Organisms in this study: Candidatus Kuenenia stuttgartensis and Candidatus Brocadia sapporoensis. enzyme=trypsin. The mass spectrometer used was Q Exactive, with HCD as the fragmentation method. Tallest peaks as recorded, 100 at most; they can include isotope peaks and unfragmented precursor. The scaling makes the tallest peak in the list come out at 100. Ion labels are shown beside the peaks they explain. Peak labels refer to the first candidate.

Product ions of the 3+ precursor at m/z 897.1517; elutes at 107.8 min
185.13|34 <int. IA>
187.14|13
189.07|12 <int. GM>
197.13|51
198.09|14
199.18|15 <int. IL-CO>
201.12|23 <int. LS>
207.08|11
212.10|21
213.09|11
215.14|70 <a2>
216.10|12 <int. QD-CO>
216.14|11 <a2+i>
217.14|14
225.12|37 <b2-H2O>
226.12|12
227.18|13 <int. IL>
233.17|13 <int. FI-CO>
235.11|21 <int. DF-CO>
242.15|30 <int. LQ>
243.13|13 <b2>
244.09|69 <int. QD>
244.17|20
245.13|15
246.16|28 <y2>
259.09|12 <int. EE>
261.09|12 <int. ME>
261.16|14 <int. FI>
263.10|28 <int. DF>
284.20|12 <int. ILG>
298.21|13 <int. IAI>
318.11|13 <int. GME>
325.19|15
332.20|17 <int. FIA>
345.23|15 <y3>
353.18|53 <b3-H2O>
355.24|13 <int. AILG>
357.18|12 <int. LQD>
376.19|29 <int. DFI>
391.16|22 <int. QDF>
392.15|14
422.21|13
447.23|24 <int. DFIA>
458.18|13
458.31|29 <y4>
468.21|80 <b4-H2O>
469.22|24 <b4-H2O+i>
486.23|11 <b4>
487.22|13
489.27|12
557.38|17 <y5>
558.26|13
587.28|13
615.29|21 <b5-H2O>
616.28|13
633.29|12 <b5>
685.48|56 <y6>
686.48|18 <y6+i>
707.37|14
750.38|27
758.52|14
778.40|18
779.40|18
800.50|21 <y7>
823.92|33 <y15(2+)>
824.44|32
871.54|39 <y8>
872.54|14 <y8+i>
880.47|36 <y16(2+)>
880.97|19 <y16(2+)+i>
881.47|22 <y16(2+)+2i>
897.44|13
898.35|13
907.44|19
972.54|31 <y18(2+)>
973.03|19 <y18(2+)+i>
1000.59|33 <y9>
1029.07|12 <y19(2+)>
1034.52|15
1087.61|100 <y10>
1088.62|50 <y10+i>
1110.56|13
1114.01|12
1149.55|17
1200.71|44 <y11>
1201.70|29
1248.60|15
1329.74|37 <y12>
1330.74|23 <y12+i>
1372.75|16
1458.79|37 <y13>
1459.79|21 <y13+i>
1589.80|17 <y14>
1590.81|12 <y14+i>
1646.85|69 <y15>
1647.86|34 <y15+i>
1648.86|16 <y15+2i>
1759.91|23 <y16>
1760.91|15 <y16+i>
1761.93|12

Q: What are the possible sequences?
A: ELQDFIAILGMEELSEADKVLVAR
Assignment confidence: high

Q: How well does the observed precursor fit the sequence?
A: The deviation from the calculated m/z of 897.1421 is +10.7 ppm.

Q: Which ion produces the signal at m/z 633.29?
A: The m/z 633.29 peak is b5, meaning the first 5 residues (ELQDF), charge 1+.